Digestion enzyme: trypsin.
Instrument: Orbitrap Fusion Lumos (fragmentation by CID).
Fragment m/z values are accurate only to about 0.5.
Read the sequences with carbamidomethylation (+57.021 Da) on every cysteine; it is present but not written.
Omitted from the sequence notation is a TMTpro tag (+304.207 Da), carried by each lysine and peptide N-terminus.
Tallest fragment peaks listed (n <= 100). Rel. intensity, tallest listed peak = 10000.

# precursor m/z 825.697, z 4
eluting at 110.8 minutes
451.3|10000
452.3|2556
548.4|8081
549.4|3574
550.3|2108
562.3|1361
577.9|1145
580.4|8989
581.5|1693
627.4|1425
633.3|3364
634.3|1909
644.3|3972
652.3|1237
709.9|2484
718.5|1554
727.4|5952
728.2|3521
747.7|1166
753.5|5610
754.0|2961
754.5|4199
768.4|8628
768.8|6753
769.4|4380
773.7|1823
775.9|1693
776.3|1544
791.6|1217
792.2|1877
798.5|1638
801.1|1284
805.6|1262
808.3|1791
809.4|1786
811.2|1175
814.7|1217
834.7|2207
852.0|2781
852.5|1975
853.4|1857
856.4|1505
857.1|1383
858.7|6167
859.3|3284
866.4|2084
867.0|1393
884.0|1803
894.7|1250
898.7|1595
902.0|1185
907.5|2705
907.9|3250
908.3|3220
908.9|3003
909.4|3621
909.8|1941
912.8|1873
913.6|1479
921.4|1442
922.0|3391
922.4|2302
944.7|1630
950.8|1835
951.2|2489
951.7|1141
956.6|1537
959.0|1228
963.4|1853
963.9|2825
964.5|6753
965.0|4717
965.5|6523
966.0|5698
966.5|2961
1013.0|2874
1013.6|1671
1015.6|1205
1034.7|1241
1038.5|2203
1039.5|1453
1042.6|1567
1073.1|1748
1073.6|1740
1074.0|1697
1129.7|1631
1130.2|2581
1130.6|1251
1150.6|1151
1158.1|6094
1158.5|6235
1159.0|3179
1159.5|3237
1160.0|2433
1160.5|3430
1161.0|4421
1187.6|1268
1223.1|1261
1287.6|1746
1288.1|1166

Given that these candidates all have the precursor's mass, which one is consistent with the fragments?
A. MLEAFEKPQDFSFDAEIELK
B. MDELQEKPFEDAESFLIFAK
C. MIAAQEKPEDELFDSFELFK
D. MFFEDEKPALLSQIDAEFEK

Candidate D. Matches (b and y ions) = 4 for A, 5 for B, 2 for C and 21 for D.

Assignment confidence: near certain, 99%
Assigned peaks:
451.3 → y1
452.3 → y1 isotope
562.3 → y2-H2O
580.4 → y2
581.5 → y2 isotope
727.4 → y3
728.2 → y3 isotope
768.4 → b7^2+
834.7 → y12^2+
852.5 → b9^2+
856.4 → y4
859.3 → b4
1042.6 → y6
1073.1 → b13^2+
1129.7 → b14^2+